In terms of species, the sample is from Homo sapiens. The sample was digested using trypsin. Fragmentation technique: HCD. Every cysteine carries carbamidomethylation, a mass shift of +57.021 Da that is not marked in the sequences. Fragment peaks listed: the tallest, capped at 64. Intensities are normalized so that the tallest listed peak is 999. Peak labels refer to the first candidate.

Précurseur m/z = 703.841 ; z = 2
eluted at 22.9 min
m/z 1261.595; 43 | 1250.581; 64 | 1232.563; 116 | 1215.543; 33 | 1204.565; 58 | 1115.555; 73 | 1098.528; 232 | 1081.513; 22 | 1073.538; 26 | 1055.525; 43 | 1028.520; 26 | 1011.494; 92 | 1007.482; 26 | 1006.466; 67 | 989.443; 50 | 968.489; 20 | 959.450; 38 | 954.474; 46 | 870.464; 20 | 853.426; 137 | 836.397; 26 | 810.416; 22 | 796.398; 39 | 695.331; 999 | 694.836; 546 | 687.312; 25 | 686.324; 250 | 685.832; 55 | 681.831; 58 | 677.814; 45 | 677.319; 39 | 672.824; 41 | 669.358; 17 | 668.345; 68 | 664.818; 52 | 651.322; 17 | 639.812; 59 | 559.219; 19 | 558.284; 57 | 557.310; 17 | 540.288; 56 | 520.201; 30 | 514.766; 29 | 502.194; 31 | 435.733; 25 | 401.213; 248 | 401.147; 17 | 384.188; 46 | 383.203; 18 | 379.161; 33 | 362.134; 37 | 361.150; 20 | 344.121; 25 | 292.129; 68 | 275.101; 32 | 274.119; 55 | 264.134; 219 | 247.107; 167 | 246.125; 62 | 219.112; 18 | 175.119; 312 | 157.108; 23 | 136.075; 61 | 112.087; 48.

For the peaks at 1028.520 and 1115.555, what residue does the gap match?
Here the gap is 87.035, a match for serine (S) with its residue mass of 87.032.

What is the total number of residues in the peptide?
The peptide has 12 residues.

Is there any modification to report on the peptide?
No, none to report.

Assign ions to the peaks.
y1 +R (175.119); y3 +PE (401.213); y4 +R (557.310); y7 +GQQ (870.464); y7^2 (435.733); y9 +GT (1028.520); y9^2 (514.766); y10 +S (1115.555); y10^2 (558.284); y11^2 +Y (639.812); b2 +QY (292.129); b3 +S (379.161); b9 (1006.466); b11 +PE (1232.563); y1-H2O (157.108); y3-H2O (383.203); y3-NH3 (384.188); y4-NH3 (540.288); y5-NH3 (668.345); y6-NH3 (796.398); y7-NH3 (853.426); y8-NH3 (954.474); y9-NH3 (1011.494); y10-NH3 (1098.528); y11-NH3 (1261.595); b2-H2O (274.119); b2-NH3 (275.101); b3-H2O (361.150); b3-NH3 (362.134); b5-NH3 (520.201); b9-NH3 (989.443); b11-NH3 (1215.543); a2 (264.134); a11 (1204.565); precursor-H2O^2 (694.836); precursor-NH3^2 (695.331); imm R-NH3 (112.087); imm Y (136.075)

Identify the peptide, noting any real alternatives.
QYSGTGQQRPER
Assignment confidence: very strong

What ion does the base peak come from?
At m/z 695.331 the ion is precursor-NH3^2, which denotes the whole peptide after loss of ammonia.

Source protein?
Collagen alpha-1(VI) chain (COL6A1, P12109), residues 877 to 888.

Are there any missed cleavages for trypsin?
None.